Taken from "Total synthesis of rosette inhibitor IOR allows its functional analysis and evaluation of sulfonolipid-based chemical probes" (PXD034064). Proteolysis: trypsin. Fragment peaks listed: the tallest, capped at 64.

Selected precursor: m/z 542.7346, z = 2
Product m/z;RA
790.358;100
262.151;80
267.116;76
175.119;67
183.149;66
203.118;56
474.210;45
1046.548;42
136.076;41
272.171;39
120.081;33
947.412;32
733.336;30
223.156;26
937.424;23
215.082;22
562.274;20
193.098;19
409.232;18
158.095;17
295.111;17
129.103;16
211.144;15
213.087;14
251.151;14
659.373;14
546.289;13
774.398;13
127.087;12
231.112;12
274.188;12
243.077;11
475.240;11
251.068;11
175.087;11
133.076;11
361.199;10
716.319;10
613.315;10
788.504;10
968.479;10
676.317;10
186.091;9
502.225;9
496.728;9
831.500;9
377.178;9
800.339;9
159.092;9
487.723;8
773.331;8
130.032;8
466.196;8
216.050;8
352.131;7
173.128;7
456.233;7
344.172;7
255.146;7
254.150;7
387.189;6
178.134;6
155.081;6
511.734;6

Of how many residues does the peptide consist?
Residues: 9.

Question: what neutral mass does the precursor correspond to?
The calculation (m/z − 1.00728) × 2 returns 1083.455 Da.

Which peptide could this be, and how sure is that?
1) M[Oxidation]FGGNSNWR | confident, 99%

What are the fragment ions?
imm F	120.081
y1-NH3	158.095
imm W	159.092
y1	175.119
b2-CH4SO	231.112
a2	267.116
b2	295.111
y2-NH3	344.172
b3	352.131
y2	361.199
y3	475.240
y4	562.274
y5	676.317
y6-NH3	716.319
y6	733.336
y7-NH3	773.331
y7	790.358
y8	937.424

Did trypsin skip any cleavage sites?
None.